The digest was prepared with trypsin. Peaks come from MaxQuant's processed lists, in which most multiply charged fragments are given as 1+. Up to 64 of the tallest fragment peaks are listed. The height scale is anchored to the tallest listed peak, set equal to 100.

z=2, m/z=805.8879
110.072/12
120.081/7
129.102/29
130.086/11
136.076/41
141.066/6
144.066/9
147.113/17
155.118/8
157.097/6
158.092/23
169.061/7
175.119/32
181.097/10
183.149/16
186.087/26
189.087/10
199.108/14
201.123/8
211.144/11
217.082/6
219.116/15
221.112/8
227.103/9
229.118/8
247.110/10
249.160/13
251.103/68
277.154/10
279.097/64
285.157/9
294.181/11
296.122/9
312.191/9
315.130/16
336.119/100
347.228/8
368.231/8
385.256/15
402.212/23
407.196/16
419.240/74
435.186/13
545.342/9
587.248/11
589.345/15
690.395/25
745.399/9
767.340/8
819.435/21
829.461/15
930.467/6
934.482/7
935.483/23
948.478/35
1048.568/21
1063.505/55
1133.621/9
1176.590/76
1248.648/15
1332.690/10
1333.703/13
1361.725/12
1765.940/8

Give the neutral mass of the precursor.
1609.761 Da [(m/z − 1.00728) × 2].

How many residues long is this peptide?
Residues: 14.

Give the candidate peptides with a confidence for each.
DYGVLN(deam)EETGIPFR
Probability: 0.99

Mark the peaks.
{"175.119": "y1", "419.240": "y3", "589.345": "y5", "690.395": "y6", "819.435": "y7", "948.478": "y8", "1063.505": "y9", "1176.590": "y10", "1332.690": "y12", "279.097": "b2", "336.119": "b3", "435.186": "b4", "158.092": "y1-NH3", "402.212": "y3-NH3", "930.467": "y8-H2O", "251.103": "a2", "407.196": "a4", "129.102": "GV-CO internal", "157.097": "GV internal", "183.149": "IP-CO internal", "201.123": "LN(deam)-CO internal", "211.144": "IP internal", "229.118": "LN(deam) internal", "120.081": "imm(F)", "136.076": "imm(Y)", "1333.703": "y12 iso1"}

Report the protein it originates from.
thioredoxin-dependent peroxiredoxin (SFRICE_011143, A0A2H1VCM4, Spodoptera frugiperda), residues 269 to 282 (other genes whose proteins hold it: 1).

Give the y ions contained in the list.
y1, y3, y5, y6, y7, y8, y9, y10 and y12.

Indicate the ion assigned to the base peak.
m/z 336.119 corresponds to b3, i.e. the first 3 residues (DYG), charge 1+.